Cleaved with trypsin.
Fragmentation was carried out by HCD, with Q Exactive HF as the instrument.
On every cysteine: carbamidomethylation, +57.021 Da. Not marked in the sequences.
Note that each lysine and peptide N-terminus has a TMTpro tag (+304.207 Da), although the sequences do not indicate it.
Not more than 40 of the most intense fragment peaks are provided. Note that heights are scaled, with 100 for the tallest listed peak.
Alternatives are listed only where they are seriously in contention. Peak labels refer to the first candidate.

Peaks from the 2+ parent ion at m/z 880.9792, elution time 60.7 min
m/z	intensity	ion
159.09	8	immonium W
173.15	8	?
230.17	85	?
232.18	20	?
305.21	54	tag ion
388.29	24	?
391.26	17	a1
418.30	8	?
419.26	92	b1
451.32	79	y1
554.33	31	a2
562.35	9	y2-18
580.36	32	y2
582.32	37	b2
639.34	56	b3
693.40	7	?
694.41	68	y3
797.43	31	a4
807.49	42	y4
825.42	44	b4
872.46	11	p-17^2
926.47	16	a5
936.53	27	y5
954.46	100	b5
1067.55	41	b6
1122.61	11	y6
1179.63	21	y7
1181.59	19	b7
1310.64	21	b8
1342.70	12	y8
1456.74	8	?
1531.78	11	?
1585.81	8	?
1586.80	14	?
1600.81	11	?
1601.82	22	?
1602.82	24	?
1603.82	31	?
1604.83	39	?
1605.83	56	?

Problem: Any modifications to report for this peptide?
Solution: No, nothing to report.

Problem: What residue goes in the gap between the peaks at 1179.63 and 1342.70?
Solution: The two peaks differ by 163.07; this matches tyrosine (Y), residue mass 163.06.

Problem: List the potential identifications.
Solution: {"NYGWEINEK": "99%"}